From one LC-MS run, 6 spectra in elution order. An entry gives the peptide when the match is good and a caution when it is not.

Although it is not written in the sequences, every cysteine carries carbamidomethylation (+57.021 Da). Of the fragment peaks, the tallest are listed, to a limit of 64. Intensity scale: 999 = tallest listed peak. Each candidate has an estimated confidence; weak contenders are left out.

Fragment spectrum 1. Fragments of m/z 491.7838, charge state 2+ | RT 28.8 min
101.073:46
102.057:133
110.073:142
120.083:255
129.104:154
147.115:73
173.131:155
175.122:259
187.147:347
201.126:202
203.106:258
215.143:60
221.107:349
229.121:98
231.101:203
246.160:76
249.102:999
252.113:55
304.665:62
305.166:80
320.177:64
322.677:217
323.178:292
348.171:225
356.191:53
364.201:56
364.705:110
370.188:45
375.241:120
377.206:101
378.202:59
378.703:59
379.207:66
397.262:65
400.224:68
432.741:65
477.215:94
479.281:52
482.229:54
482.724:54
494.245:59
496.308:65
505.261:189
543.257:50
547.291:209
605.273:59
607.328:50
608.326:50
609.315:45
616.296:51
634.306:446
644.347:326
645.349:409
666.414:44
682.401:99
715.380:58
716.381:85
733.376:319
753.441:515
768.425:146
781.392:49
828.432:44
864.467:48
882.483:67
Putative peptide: TIFSHHLK (favoured, 80%); else something else (outside chance, 20%)
What each peak is: 147.115 = y1 | 397.262 = y3 | 768.425 = y6 | 215.143 = b2 | 864.467 = y7-NH3 | 432.741 = y7-NH3++ | 187.147 = a2 | 110.073 = immonium H | 120.083 = immonium F

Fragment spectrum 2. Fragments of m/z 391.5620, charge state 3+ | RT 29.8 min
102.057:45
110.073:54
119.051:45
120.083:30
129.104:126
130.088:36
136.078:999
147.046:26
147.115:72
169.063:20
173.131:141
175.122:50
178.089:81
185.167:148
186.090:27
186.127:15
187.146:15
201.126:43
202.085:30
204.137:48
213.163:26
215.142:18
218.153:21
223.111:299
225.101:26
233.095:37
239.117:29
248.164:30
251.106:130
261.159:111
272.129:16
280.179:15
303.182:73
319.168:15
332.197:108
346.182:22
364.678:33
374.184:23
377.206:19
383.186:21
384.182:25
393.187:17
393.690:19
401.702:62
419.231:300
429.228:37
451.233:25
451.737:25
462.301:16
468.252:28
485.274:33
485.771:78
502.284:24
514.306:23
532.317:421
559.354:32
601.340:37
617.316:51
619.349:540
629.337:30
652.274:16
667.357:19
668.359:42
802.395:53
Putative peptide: KLENEPTLTK (probable, 90%)
What each peak is: 147.115 = y1 | 248.164 = y2 | 462.301 = y4 | 559.354 = y5 | 280.179 = y5++ | 485.274 = b4 | 129.104 = y1-H2O | 130.088 = y1-NH3 | 468.252 = b4-NH3 | 102.057 = immonium E

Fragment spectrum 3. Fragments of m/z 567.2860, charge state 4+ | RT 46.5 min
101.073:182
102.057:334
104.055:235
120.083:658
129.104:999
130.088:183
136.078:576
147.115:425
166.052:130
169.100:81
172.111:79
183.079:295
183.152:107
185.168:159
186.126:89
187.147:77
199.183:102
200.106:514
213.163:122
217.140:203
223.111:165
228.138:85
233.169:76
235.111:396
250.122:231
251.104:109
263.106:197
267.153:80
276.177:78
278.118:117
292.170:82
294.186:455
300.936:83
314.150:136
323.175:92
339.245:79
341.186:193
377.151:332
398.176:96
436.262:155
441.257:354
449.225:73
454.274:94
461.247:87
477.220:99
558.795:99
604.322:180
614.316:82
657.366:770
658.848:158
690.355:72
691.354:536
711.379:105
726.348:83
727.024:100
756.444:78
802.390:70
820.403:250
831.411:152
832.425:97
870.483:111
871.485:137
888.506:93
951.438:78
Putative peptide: AQNYKPIKQEDMESYFFK (secure, 99%)
What each peak is: 147.115 = y1 | 294.186 = y2 | 441.257 = y3 | 604.322 = y4 | 691.354 = y5 | 820.403 = y6 | 951.438 = y7 | 726.348 = y11++ | 831.411 = y13++ | 200.106 = b2 | 314.150 = b3 | 477.220 = b4 | 129.104 = y1-H2O | 130.088 = y1-NH3 | 276.177 = y2-H2O | 802.390 = y6-H2O | 183.079 = b2-NH3 | 172.111 = a2 | 250.122 = NY-CO internal | 278.118 = NY internal | 292.170 = YK internal | 339.245 = KPI internal | 398.176 = SYF internal | 711.379 = PIKQED internal | 101.073 = immonium Q | 102.057 = immonium E | 104.055 = immonium M | 120.083 = immonium F | 136.078 = immonium Y

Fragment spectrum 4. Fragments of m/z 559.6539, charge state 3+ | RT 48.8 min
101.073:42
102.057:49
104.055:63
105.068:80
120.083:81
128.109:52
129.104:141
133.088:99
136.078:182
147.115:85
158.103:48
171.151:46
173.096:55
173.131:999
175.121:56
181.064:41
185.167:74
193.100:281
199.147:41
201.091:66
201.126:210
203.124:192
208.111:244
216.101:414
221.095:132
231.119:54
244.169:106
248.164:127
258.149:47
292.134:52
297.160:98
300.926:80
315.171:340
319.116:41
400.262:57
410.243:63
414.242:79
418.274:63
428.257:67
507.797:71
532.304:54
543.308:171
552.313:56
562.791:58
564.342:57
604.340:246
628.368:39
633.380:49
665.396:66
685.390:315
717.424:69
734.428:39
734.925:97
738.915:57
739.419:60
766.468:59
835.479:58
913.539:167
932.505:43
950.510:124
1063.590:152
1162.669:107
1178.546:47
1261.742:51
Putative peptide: SISQVVIDTTNFKPK (secure, 99%)
What each peak is: 147.115 = y1 | 244.169 = y2 | 633.380 = y5 | 734.428 = y6 | 835.479 = y7 | 950.510 = y8 | 1063.590 = y9 | 532.304 = y9++ | 1162.669 = y10 | 1261.742 = y11 | 738.915 = y13++ | 201.126 = b2 | 129.104 = y1-H2O | 932.505 = y8-H2O | 173.131 = a2 | 297.160 = SQV-H2O internal | 315.171 = SQV internal | 414.242 = SQVV internal | 428.257 = ISQV internal | 101.073 = immonium Q | 120.083 = immonium F | 739.419 = y13++ 13C

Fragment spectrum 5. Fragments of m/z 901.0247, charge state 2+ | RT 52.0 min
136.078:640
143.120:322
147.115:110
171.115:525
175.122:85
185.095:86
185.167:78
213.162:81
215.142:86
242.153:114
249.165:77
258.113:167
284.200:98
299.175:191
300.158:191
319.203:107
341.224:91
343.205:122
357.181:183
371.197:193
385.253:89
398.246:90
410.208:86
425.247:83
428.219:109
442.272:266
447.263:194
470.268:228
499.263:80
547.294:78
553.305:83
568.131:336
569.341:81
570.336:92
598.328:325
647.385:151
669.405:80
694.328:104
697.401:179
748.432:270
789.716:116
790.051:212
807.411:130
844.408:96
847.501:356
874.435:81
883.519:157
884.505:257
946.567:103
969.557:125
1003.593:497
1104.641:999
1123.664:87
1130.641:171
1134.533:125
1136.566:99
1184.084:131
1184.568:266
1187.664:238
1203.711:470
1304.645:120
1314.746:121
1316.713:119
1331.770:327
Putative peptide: VAEGLQVTGVVTSIQTAK (secure, 99%)
What each peak is: 147.115 = y1 | 319.203 = y3 | 447.263 = y4 | 647.385 = y6 | 748.432 = y7 | 847.501 = y8 | 946.567 = y9 | 1003.593 = y10 | 1104.641 = y11 | 1203.711 = y12 | 1331.770 = y13 | 171.115 = b2 | 300.158 = b3 | 357.181 = b4 | 470.268 = b5 | 598.328 = b6 | 697.401 = b7 | 1314.746 = y13-NH3 | 143.120 = a2 | 442.272 = a5 | 570.336 = a6 | 669.405 = a7 | 242.153 = LQ internal | 258.113 = AEG internal | 299.175 = GLQ internal | 341.224 = LQV internal | 343.205 = IQT internal | 371.197 = AEGL internal | 398.246 = GLQV internal | 428.219 = EGLQ internal

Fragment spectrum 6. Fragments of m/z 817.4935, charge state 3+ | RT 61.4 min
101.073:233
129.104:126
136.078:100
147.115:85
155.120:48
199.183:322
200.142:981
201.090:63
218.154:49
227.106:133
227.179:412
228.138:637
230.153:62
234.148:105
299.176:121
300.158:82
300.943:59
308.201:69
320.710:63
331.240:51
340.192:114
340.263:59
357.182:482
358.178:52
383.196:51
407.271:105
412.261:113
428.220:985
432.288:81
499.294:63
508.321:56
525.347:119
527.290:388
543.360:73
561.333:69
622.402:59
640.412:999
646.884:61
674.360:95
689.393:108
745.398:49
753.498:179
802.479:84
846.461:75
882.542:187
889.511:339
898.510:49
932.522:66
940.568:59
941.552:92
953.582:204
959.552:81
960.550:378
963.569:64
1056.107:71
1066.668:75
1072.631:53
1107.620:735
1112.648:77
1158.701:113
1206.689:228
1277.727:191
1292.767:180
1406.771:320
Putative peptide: LLLNALQTKYPELAELPPLVSK (secure, 99%)
What each peak is: 147.115 = y1 | 234.148 = y2 | 543.360 = y5 | 640.412 = y6 | 320.710 = y6++ | 753.498 = y7 | 882.542 = y8 | 953.582 = y9 | 1066.668 = y10 | 1292.767 = y12 | 646.884 = y12++ | 963.569 = y17++ | 1056.107 = y19++ | 1112.648 = y20++ | 227.179 = b2 | 340.263 = b3 | 525.347 = b5 | 1158.701 = b10 | 129.104 = y1-H2O | 622.402 = y6-H2O | 898.510 = y16-NH3++ | 508.321 = b5-NH3 | 199.183 = a2 | 299.176 = LNA internal | 308.201 = LPP internal | 340.192 = PEL internal | 407.271 = PPLV internal | 412.261 = LLNA internal | 101.073 = immonium Q | 136.078 = immonium Y

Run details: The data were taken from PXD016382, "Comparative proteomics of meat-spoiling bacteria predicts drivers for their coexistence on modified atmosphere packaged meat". enzyme=trypsin. The instrument was Q Exactive HF-X, and the fragmentation method was HCD.